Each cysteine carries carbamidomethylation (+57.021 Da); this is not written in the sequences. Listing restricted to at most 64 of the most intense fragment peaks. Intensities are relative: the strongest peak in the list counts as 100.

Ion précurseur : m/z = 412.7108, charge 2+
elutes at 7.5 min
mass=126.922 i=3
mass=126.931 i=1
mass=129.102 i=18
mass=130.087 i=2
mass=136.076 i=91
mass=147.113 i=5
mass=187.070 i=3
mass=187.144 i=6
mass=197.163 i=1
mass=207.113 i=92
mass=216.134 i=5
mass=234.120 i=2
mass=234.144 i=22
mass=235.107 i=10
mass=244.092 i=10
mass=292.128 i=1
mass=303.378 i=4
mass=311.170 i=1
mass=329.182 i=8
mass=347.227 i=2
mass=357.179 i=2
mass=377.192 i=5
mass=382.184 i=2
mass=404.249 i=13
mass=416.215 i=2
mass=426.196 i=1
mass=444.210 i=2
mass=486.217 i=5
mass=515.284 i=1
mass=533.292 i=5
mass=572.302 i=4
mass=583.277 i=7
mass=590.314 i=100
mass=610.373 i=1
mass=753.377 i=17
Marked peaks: 147.113 is y1 +K, 234.144 is y2 +S, 347.227 is y3 +L, 404.249 is y4 +G, 533.292 is y5 +E, 590.314 is y6 +G, 753.377 is y7 +Y, 377.192 is y7^2, 235.107 is b2 +AY, 292.128 is b3 +G, 129.102 is y1-18, 130.087 is y1-17, 216.134 is y2-18, 515.284 is y5-18, 572.302 is y6-18, 207.113 is a2, 187.070 is int(GE), 244.092 is int(GEG), 357.179 is int(GEGL), 136.076 is Y immonium
Best match: AYGEGLSK
Certainty: firm
Formula: C36H57N9O13
Theoretical neutral mass: 823.4076 Da
Precursor mass error: -0.6 ppm
Share of listed intensity explained: 90%
Bond coverage: 7 of 7
Residues whose order the peaks leave open: none

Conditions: The enzyme used for digestion was trypsin. Fragmentation = HCD.